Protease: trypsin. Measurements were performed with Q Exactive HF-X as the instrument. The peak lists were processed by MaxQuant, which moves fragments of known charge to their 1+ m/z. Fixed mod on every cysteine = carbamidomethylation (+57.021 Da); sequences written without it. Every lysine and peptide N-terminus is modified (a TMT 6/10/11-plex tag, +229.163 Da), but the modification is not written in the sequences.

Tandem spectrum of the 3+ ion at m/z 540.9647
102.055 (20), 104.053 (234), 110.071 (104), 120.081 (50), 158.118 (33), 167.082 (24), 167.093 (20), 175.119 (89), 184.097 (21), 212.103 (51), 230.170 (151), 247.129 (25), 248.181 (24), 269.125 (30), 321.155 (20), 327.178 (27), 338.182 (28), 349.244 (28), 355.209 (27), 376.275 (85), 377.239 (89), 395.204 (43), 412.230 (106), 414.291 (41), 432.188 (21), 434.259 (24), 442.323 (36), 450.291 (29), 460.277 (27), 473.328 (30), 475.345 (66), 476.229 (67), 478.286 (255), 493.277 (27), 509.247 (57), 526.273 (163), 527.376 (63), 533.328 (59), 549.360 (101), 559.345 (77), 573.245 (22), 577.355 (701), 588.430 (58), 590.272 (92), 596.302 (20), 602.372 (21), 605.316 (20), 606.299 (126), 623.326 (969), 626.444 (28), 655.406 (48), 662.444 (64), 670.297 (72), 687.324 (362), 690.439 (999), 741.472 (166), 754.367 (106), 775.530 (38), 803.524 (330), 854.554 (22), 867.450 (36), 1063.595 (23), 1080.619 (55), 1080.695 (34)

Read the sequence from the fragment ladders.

Given a precursor m/z of 540.9647 and a charge of 3+, the neutral mass equals 1619.872 Da.

y series, C-terminal residue first, counted from water plus a proton (19.018):
y1 175.119: +156.101 = R
y 476.229: +301.110 = a mass that would fit D + W
y 590.272: +114.043 = N
y 687.324: +97.052 = P
Delta (MH+ - last y): 933.56 = an unassigned stretch

The b ladder begins at 1.007 (a proton) and is read from the N-terminus:
b1 377.239: +376.232 = F with the terminal +229.16
b2 478.286: +101.047 = T
b3 577.355: +99.069 = V
b4 690.439: +113.084 = L/I
b5 803.524: +113.085 = L/I

Across the two ladders, b 803.524 to the complement of y 687.324: 131.04 = M

Putting the steps together: FTVLLMPN(301.110 Da)R. This is not a full sequence. Leu and Ile weigh the same, so both are written L.

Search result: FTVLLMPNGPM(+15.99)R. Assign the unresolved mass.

301.110 = GPM(+15.99) (calculated 301.110)
Calculated mass 1619.873 Da; observed 1619.872 Da.

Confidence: 99%
Fragment matches:
mz,ion
175.12,y1
476.23,y4
590.27,y5
687.32,y6
377.24,b1
478.29,b2
577.36,b3
690.44,b4
803.52,b5
355.21,y3-CH4SO
412.23,y4-CH4SO
526.27,y5-CH4SO
573.25,y5-NH3
623.33,y6-CH4SO
670.30,y6-NH3
754.37,y7-CH4SO
867.45,y8-CH4SO
460.28,b2-H2O
559.35,b3-H2O
349.24,a1
450.29,a2
549.36,a3
662.44,a4
775.53,a5
212.10,int. PN
269.13,int. PNG
104.05,immonium M
120.08,immonium F
230.17,tag ion